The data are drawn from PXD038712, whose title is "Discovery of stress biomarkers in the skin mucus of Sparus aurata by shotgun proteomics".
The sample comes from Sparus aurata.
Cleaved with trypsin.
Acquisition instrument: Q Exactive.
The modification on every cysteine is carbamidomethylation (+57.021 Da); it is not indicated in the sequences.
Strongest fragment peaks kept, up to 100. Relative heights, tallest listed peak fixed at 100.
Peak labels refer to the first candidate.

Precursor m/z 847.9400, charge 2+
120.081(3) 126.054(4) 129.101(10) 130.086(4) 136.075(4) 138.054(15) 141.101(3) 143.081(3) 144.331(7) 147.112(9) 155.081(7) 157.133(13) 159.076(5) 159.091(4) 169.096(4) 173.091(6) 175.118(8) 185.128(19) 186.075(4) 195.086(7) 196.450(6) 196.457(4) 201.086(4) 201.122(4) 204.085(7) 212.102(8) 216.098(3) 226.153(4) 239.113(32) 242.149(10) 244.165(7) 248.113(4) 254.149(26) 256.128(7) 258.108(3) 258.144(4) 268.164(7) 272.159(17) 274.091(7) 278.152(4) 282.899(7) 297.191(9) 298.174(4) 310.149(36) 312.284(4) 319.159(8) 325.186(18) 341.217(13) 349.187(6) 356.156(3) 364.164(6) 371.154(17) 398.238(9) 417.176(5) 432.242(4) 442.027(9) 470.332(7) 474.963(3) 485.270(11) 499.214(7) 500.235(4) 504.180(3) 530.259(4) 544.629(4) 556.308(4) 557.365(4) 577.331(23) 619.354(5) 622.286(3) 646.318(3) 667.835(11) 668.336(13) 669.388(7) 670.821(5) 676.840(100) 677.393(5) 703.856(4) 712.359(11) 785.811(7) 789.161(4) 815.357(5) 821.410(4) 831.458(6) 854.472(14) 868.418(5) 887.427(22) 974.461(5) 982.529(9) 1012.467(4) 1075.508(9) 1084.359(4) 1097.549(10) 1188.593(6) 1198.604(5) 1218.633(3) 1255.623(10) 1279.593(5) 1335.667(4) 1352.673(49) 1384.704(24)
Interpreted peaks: y1 = 147.112 | y2 = 244.165 | y3 = 341.217 | y4 = 398.238 | y5 = 485.270 | y6 = 556.308 | y7 = 669.388 | y9 = 854.472 | y10 = 982.529 | y11 = 1097.549 | y12 = 1198.604 | y13 = 1255.623 | y14 = 1352.673 | y14++ = 676.840 | y15++ = 712.359 | b2 = 185.128 | b3 = 272.159 | y1-H2O = 129.101 | y1-NH3 = 130.086 | y2-H2O = 226.153 | y14-H2O++ = 667.835 | b3-H2O = 254.149 | b4-H2O = 325.186 | a2 = 157.133 | internal-AP-CO = 141.101 | internal-PG = 155.081 | internal-AS = 159.076 | internal-AP = 169.096 | internal-ASG = 216.098 | internal-QL = 242.149 | internal-SAP = 256.128 | internal-PGTD = 371.154 | internal-PGTDQ = 499.214 | y14-H2O++ M+1 = 668.336
Assignment: LASAPGTDQGQLASGPPK - 99%
Mods: none
Matched intensity: 50%
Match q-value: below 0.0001
Protein's organism: Sparus aurata
Neutral mass: 1693.865 Da